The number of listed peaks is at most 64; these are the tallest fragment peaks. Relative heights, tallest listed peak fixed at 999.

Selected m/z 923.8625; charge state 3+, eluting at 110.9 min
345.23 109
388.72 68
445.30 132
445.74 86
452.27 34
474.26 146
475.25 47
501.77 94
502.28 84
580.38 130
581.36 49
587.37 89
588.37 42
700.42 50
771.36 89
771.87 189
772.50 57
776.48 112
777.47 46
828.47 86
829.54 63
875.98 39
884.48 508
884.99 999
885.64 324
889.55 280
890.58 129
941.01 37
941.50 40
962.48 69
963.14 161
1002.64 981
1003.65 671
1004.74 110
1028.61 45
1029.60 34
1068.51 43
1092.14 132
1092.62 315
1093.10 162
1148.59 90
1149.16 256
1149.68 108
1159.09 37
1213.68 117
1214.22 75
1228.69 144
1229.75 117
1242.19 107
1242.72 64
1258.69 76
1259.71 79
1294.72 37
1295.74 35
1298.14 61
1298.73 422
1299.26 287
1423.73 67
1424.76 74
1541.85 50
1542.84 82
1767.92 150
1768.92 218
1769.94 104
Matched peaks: y3 +GLR (345.23); y4 +E (474.26); y5 +L (587.37); y6 +I (700.42); y7 +Q (828.47); y9 +TV (1028.61); y11 +TE (1258.69); y14 +PSV (1541.85); y14^2 (771.87); y16 +PE (1767.92); y16^2 (884.48); y17^2 +I (941.50); b1 +[TMTpro]-F (452.27); b2 +Q (580.38); b4 +PV (776.48); b4^2 (388.72); b5 +L (889.55); b5^2 (445.30); b6 +I (1002.64); b8 +PE (1228.69); b17^2 (1092.14); b18^2 +L (1148.59); b19^2 +E (1213.68); b20^2 +G (1242.19); b21^2 +L (1298.73); b15-H2O^2 (962.48); y4 M+1 (475.25); b2 M+1 (581.36); y5 M+1 (588.37); b4 M+1 (777.47); b5 M+1 (890.58); b6 M+1 (1003.65); y9 M+1 (1029.60); b8 M+1 (1229.75)
Assignment: [TMTpro]-FQPVLIPEPSVTETVQILEGLR (0.99)
PTMs: a TMTpro tag on the N-terminus; Formula: C121[13C]7H210N28[15N]2O37; Precursor mass error: +0.3 ppm; Intensity explained: 56%; Backbone bonds with an ion: 15 of 21; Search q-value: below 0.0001; Measured neutral mass: 2768.566 Da; Residues the ladder does not order: P3-V4, P7-E8, P9-V11, T12-E13, T14-V15

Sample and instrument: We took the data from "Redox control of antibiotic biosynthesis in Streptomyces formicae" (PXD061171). The sample was taken from Streptomyces formicae. Conditions of this sample: material: whole-cell biomass; medium: SFM agar; time: 5 days growth. The protease used was trypsin. Acquired on Orbitrap Eclipse with CID. Fragment masses are of low resolution, good to about 0.5 m/z.